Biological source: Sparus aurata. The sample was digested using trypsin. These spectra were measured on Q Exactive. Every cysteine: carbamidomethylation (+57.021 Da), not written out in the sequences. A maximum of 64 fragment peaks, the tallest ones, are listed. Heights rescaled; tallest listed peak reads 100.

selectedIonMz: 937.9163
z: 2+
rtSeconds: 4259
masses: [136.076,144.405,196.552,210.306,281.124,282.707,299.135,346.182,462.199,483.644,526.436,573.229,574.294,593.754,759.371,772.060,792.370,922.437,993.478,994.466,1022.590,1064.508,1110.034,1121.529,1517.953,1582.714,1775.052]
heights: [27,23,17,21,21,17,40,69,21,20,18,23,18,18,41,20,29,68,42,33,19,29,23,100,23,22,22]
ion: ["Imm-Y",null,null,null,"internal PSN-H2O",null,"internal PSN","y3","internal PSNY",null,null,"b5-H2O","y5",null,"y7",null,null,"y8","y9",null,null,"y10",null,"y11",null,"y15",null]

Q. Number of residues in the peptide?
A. Residues: 17.

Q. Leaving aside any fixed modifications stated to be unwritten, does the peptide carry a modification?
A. None to report.

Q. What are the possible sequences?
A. YEPSNYGAAYNAIDGNR
Reliability: 99%

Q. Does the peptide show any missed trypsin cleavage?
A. Missed sites: 0.

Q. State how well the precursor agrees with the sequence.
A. With a calculated m/z of 937.9188, the error comes to -2.7 ppm.

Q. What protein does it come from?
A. F-lectin (A0A190KRF1), residues 36 to 52.

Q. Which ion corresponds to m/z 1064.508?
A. m/z: 1064.508 | Ion: y10 | Description: the last 10 residues (AAYNAIDGNR), charge 1+